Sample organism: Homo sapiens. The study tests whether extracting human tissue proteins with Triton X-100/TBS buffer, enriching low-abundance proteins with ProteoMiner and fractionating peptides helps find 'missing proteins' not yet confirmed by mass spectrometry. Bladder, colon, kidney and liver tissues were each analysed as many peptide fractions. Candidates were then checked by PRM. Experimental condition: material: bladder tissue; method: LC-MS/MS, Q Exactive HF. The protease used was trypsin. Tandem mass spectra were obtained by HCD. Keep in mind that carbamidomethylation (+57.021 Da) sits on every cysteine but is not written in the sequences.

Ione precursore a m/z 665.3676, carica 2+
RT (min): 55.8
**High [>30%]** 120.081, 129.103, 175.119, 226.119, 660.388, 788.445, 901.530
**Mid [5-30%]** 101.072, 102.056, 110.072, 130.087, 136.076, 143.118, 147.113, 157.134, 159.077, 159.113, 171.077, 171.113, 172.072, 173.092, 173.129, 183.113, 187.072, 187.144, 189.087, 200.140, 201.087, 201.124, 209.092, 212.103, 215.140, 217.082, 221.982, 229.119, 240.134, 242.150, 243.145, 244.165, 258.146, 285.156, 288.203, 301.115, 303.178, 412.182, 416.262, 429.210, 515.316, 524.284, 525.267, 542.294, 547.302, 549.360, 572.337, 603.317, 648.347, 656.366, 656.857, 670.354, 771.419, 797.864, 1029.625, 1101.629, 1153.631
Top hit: DANKLQIMLQR (fairly confident, 90%)
PTMs: none; Elemental formula: C56H100N18O17S; Calculated mass: 1328.7235 Da; Mass error: -2.1 ppm; Precursor neutral mass: 1328.721 Da
Annotation: 788.445 [y6], 901.530 [y7], 175.119 [y1], 660.388 [y5], 547.302 [y4], 656.857 [precursor-NH3^2], 542.294 [b5], 159.077 [a2], 187.072 [b2], 243.145 [int. NK], 515.316 [y8^2], 301.115 [b3], 416.262 [y3], 412.182 [b4-NH3], 524.284 [b5-H2O], 572.337 [y9^2], 1029.625 [y8], 525.267 [b5-NH3], 101.072 [immonium Q], 429.210 [b4], 242.150 [int. LQ], 303.178 [y2], 771.419 [y6-NH3], 656.366 [precursor-H2O^2], 670.354 [b6]